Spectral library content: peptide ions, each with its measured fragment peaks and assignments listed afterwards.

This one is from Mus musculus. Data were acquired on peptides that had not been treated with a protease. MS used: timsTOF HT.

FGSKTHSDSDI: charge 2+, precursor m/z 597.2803
244.122: 64
247.166: 57
359.187: 72
368.153: 57
392.190: 69
403.598: 63
405.135: 88
425.780: 73
449.746: 64
451.213: 79
454.085: 57
456.201: 78
456.709: 77
480.571: 82
483.239: 70
495.237: 82 <y(9)++>
515.297: 72
522.718: 83 <b(10)-H2O++>
523.740: 77 <y(10)++>
523.748: 82
524.748: 105
531.732: 999 <b(10)++>
531.754: 61
534.354: 92
540.730: 95
574.274: 60
585.016: 69
588.263: 80 <precursor-H2O++>
588.774: 95
635.280: 57
640.327: 56 <b(6)-H2O>
643.235: 82
658.329: 94 <b(6)>
723.328: 55
733.975: 64
860.392: 66 <b(8)>
903.466: 60
915.394: 120
947.422: 71 <b(9)>
1062.449: 81 <b(10)>
P(correct): 0.99

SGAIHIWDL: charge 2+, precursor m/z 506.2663
223.153: 219
225.156: 120
247.129: 200 <y(2)>
251.149: 306
279.145: 121
322.186: 263 <int. AIH>
360.077: 118
369.203: 114
369.217: 190
372.069: 160
404.104: 121
412.237: 205
421.374: 118
426.719: 162
435.271: 203 <int. AIHI>
438.255: 143
439.247: 121
466.242: 739 <b(5)>
467.254: 172
467.633: 203
483.265: 128
492.293: 137
496.707: 120
532.939: 131
546.289: 157 <y(4)>
579.329: 999 <b(6)>
581.329: 159
652.319: 213
665.326: 113
665.343: 121 <y(5)-H2O>
705.221: 131
736.378: 382
765.398: 186 <b(7)>
765.417: 287
767.446: 128
793.405: 111
796.438: 207 <y(6)>
862.448: 135
880.424: 461 <b(8)>
880.445: 138
P(correct): 0.99

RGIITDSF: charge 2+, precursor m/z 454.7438
217.079: 25
253.116: 56 <y(2)>
282.191: 32
304.128: 28
310.187: 22 <b(3)-NH3>
316.161: 16
317.689: 16
322.095: 18
327.214: 136 <b(3)>
345.639: 17
350.130: 21 <y(3)-H2O>
351.040: 20
363.587: 20
376.655: 18
395.276: 25
405.171: 16
412.302: 190 <a(4)>
433.175: 42
436.726: 16
440.298: 286 <b(4)>
445.750: 19
446.258: 20
496.327: 31
497.319: 50
497.359: 23
513.355: 85
514.349: 27
523.335: 103 <b(5)-H2O>
540.357: 17
541.345: 131 <b(5)>
541.364: 38
558.372: 81
584.391: 87
599.312: 19
639.346: 55 <b(6)-NH3>
656.373: 999 <b(6)>
715.411: 153 <a(7)>
725.397: 136 <b(7)-H2O>
726.391: 43
743.404: 285 <b(7)>
P(correct): 0.99